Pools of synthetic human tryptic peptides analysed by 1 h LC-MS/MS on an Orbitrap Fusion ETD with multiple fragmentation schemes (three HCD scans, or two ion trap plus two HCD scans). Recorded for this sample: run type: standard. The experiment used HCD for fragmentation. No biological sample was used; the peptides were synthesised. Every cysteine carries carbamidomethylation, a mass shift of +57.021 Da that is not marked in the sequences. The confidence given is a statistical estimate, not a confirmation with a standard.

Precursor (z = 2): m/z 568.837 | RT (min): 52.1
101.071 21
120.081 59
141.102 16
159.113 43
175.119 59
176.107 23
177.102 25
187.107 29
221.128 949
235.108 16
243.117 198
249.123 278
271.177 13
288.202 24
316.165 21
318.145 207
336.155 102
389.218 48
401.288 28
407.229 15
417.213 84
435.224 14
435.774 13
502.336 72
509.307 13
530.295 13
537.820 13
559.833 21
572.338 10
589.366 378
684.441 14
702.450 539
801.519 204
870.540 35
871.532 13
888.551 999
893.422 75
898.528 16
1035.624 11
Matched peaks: 175.119 [y1 +R], 288.202 [y2 +I], 401.288 [y3 +L], 502.336 [y4 +T], 589.366 [y5 +S], 702.450 [y6 +L], 801.519 [y7 +V], 888.551 [y8 +S], 1035.624 [y9 +F], 249.123 [b2 +TF], 336.155 [b3 +S], 435.224 [b4 +V], 271.177 [y2-NH3], 572.338 [y5-NH3], 684.441 [y6-H2O], 870.540 [y8-H2O], 871.532 [y8-NH3], 435.774 [y8-H2O^2], 509.307 [y9-H2O^2], 318.145 [b3-H2O], 417.213 [b4-H2O], 530.295 [b5-H2O], 221.128 [a2], 407.229 [a4], 559.833 [prec-H2O^2], 159.113 [internal SV-CO], 187.107 [internal SV], 235.108 [internal FS], 120.081 [imm(F)]
Candidate: TFSVLSTLIR - confident
Mods: none; Chemical formula: C52H89N13O15; Calculated monoisotopic mass: 1135.6601 Da; Bonds covered: 9 of 9; Residues whose order the peaks leave open: none